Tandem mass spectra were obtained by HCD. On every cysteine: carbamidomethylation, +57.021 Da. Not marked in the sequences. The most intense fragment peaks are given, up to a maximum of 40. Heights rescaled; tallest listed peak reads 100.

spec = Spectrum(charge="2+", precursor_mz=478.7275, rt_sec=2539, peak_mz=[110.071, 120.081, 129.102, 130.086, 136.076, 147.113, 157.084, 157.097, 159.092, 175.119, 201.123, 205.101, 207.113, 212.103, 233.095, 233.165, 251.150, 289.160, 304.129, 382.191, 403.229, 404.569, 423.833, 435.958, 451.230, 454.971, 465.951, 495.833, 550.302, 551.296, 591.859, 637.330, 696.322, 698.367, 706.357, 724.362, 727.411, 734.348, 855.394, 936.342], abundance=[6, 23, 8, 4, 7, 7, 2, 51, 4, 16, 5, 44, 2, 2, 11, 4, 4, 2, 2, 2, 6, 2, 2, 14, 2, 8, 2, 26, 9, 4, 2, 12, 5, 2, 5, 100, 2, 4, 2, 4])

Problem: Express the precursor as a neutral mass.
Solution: M = (m/z − 1.00728) × 2 = 955.440 Da.

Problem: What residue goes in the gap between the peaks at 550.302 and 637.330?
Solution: Spacing 87.028 -> serine (S), residue mass 87.032.

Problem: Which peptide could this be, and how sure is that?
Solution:
1) TMSSFLDR [99%]

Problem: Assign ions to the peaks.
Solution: 120.081 imm. F; 175.119 y(1); 205.101 a(2); 233.095 b(2); 403.229 y(3); 550.302 y(4); 637.330 y(5); 706.357 y(6)-H2O; 724.362 y(6)

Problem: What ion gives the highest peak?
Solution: The identity of the m/z 724.362 peak is y(6): the last 6 residues (SSFLDR), charge 1+.